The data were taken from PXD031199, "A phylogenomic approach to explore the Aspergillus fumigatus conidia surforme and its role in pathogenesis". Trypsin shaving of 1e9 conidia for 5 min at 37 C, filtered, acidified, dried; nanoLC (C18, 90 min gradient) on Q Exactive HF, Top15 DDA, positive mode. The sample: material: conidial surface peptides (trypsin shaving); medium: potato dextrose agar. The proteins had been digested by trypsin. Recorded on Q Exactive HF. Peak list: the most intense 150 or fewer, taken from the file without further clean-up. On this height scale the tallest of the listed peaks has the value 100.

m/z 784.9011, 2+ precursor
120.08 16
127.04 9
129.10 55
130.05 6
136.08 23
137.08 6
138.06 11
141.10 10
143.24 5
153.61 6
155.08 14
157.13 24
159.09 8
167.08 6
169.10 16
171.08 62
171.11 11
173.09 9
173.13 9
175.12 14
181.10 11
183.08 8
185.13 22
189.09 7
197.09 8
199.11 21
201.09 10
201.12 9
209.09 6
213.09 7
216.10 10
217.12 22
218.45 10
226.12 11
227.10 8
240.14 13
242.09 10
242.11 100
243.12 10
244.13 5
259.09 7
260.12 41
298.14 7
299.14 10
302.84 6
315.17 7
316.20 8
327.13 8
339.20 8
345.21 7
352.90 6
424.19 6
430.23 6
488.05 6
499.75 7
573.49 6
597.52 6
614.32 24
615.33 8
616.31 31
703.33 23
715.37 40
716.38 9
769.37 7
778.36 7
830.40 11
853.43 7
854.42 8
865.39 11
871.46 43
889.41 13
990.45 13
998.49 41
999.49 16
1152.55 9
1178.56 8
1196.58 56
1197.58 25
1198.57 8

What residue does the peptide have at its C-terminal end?
The residue is arginine (R).

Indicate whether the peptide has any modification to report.
The answer is no.

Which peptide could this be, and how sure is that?
STALPTPADTPSGTPR, probability 99%

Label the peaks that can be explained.
175.12 [y1 +R] | 430.23 [y4 +GTP] | 614.32 [y6 +PS] | 715.37 [y7 +T] | 830.40 [y8 +D] | 998.49 [y10 +PA] | 499.75 [y10^2] | 189.09 [b2 +ST] | 260.12 [b3 +A] | 854.42 [b9] | 1196.58 [b13] | 171.08 [b2-H2O] | 242.11 [b3-H2O] | 1178.56 [b13-H2O] | 243.12 [b3-H2O M+1] | 615.33 [y6 M+1] | 999.49 [y10 M+1] | 1197.58 [b13 M+1] | 1198.57 [b13 M+2]

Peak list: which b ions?
b2, b3, b9 and b13.

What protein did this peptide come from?
Choline-sulfatase (ALT_0155, A0AAN4T6M1, Aspergillus lentulus), residues 1158 to 1173; number of other genes with the same peptide: 2.